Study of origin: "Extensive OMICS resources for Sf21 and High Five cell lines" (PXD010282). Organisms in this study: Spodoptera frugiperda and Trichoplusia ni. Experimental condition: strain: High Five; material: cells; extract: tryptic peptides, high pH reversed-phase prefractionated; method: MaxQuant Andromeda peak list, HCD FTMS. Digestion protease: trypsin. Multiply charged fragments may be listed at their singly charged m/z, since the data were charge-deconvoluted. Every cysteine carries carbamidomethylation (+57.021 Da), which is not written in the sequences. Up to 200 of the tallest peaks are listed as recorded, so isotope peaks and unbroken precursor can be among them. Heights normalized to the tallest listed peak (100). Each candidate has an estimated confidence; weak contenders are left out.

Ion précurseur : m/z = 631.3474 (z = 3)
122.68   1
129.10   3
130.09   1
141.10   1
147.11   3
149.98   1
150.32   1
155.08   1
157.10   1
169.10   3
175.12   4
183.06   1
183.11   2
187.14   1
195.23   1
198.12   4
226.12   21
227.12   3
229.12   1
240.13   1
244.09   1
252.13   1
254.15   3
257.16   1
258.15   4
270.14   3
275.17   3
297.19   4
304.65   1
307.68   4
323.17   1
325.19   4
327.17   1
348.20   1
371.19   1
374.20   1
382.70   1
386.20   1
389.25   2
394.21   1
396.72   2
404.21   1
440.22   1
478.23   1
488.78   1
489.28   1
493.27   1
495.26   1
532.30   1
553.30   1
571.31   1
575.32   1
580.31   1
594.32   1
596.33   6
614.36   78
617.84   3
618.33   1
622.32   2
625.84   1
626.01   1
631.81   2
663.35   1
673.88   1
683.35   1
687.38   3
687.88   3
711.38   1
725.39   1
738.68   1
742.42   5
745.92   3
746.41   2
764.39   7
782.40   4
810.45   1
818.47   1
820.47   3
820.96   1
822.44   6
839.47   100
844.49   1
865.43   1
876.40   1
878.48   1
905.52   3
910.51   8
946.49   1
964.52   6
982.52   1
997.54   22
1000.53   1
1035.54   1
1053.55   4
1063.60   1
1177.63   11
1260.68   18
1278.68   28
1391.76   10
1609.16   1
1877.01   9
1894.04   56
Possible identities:
1. VGPAPATSTLSAPQPQTIR - almost certain, 99%
Molecular formula: C82H138N24O27 | Error: +2.1 ppm | Intensity explained: 64% | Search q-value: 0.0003 | Protein: Transcription initiation factor TFIID subunit 4 isoform X1 (LOC113504292, A0A7E5WNR5) | Position in protein: 319-337 | Taxon: Trichoplusia ni | Precursor neutral mass: 1891.020 Da | Stretches of unproven order: V1-G2, P5-A6, S8-T9, P15-Q16, T17-I18
What each peak is: {"839.47": "y7+", "614.36": "y5+", "1278.68": "b14+", "997.54": "y9+", "226.12": "internal-PQ", "910.51": "y8+", "764.39": "b9-H2O+", "822.44": "y7-NH3+", "964.52": "b11-H2O+", "742.42": "y6+", "307.68": "y5++", "782.40": "b9+", "1053.55": "b12+", "175.12": "y1+", "325.19": "b4+", "198.12": "internal-PQ-CO", "297.19": "a4+", "254.15": "b3+", "270.14": "internal-PAT", "129.10": "a2+", "169.10": "internal-PA", "227.12": "internal-PQ isotope", "389.25": "y3+", "725.39": "y6-NH3+", "394.21": "internal-APQP", "1035.54": "b12-H2O+", "327.17": "internal-PQT", "594.32": "b7+", "493.27": "b6+", "323.17": "internal-PQP", "982.52": "b11+", "663.35": "b8-H2O+", "240.13": "internal-APA", "157.10": "b2+", "252.13": "internal-PAT-H2O", "141.10": "internal-PA-CO", "155.08": "internal-GP"}